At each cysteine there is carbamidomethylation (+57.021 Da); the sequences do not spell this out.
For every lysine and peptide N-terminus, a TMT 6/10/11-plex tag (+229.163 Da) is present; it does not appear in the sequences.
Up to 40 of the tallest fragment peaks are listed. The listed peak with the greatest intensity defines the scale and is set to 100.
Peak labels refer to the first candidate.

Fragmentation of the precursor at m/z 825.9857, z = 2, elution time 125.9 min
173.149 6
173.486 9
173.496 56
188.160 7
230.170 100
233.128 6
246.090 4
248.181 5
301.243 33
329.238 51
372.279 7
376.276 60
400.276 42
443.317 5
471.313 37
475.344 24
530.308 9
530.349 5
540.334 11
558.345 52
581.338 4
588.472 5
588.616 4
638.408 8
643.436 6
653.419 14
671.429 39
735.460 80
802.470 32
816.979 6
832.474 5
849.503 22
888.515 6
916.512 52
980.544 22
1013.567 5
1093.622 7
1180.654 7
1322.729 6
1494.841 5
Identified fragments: 376.276 is y1, 475.344 is y2, 638.408 is y3, 735.460 is y4, 849.503 is y5, 980.544 is y6, 1093.622 is y7, 1180.654 is y8, 1322.729 is y10, 329.238 is b1, 400.276 is b2, 471.313 is b3, 558.345 is b4, 671.429 is b5, 802.470 is b6, 916.512 is b7, 1013.567 is b8, 832.474 is y5-NH3, 540.334 is b4-H2O, 653.419 is b5-H2O, 301.243 is a1, 372.279 is a2, 443.317 is a3, 530.349 is a4, 643.436 is a5, 888.515 is a7, 816.979 is precursor-H2O++, 246.090 is internal-MN, 230.170 is cleaved tag
Best match: VAASIMNPYVK
Conf.: 99%
Modified residues: only the fixed ones; Intensity explained: 86%; Cleavages seen: 10 of 10

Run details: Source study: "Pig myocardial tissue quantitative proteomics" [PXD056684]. Source species: Sus scrofa domesticus. Sample conditions: strain: Large White; material: myocardial tissue. The digestion used trypsin. Instrument: Orbitrap Fusion, HCD.